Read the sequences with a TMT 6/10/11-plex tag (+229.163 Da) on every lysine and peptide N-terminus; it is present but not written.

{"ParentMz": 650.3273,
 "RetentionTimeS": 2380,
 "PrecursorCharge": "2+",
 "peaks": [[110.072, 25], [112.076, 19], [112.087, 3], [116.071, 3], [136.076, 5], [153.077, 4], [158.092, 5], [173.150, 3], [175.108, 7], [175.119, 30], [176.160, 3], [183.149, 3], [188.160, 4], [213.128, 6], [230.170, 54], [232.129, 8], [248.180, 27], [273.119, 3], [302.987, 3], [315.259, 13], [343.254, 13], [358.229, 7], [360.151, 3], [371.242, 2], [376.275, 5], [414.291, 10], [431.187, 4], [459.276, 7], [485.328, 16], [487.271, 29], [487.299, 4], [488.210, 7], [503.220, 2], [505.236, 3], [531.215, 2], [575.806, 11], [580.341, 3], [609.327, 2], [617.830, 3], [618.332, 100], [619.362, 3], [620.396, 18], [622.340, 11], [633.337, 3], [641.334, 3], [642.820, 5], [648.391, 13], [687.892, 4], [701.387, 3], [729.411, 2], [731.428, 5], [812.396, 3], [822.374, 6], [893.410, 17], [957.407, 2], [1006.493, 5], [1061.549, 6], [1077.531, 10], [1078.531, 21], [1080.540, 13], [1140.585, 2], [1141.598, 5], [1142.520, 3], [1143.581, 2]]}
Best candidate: IAAYM[Oxidation]QSDR 99%
PTMs: oxidation on M5
Elemental formula: C52[13C]4H91N14[15N]O18S
Peak labels: [(175.119, "y1"), (505.236, "y4"), (957.407, "y8"), (343.254, "b1"), (414.291, "b2"), (485.328, "b3"), (648.391, "b4"), (158.092, "y1-NH3"), (273.119, "y2-NH3"), (360.151, "y3-NH3"), (488.210, "y4-NH3"), (822.374, "y7-CH4SO"), (893.410, "y8-CH4SO"), (731.428, "b5-CH4SO"), (1061.549, "b8-CH4SO"), (315.259, "a1"), (620.396, "a4"), (618.332, "precursor-CH4SO++"), (112.087, "imm(R-NH3)"), (136.076, "imm(Y)"), (230.170, "intact tag")]

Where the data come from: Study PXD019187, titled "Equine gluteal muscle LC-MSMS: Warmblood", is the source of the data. Source organism: Equus caballus. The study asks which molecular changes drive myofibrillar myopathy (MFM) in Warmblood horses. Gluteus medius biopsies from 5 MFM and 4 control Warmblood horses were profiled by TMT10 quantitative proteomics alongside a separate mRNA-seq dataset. Recorded for this sample: strain: Warmblood; material: gluteus medius muscle; mixed groups: myofibrillar myopathy and control horses in one TMT10 set; extract: RIPA buffer protein extract, tryptic peptides. Peptides were produced with trypsin as the protease. MS used: Q Exactive HF.